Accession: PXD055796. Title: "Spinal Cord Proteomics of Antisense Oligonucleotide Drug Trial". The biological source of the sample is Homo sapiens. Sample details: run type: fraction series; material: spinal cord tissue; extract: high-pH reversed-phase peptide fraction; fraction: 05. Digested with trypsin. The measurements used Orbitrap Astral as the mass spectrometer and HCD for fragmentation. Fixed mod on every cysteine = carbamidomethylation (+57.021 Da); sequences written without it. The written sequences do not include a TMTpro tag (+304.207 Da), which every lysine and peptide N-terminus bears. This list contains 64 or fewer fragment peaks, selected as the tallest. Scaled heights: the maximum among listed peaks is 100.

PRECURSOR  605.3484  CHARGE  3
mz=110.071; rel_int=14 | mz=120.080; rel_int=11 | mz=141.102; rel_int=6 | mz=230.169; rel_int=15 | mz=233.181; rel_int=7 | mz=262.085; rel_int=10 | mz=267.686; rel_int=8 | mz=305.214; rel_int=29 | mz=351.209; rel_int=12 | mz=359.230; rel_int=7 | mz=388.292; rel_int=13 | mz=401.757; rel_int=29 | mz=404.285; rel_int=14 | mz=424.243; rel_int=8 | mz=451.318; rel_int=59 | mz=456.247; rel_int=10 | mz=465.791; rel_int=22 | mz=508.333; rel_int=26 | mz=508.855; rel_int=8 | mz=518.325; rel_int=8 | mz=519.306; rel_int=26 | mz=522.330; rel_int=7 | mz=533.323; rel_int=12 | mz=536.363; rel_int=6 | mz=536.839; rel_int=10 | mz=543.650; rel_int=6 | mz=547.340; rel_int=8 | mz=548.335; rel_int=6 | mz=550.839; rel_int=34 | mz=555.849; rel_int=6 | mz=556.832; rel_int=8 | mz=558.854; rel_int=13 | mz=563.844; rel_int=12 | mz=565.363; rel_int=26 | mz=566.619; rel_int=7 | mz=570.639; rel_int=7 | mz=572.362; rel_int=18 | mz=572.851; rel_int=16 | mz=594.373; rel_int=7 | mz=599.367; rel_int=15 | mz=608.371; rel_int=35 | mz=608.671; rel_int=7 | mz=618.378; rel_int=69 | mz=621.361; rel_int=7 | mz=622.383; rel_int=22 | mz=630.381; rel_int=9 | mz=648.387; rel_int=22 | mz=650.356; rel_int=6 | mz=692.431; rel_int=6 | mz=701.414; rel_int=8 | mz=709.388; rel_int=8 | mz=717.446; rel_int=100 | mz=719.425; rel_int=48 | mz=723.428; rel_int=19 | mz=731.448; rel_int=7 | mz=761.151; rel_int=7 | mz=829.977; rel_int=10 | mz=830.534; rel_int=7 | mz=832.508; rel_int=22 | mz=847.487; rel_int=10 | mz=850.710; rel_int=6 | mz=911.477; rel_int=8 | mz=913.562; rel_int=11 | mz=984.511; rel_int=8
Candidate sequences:
1) VDVVITCTGNK (0.99)
PTMs: only the fixed ones
Molecular formula: C66[13C]14H138N16[15N]4O24S
Monoisotopic mass: 1813.0265 Da
Error: -1.7 ppm
Bond coverage: 9 of 10
Protein match: S-adenosylhomocysteine hydrolase-like protein 1 (AHCYL1, O43865)
Position in protein: 367-377
Protein's organism: Homo sapiens
Peptide ends: one end was not made by the enzyme
Marked peaks: 305.214 [intact tag], 404.285 [b1], 451.318 [y1], 519.306 [b2], 548.335 [y2-NH3], 565.363 [y2], 618.378 [b3], 622.383 [y3], 717.446 [b4], 723.428 [y4], 830.534 [b5], 913.562 [b6-H2O], 984.511 [y6]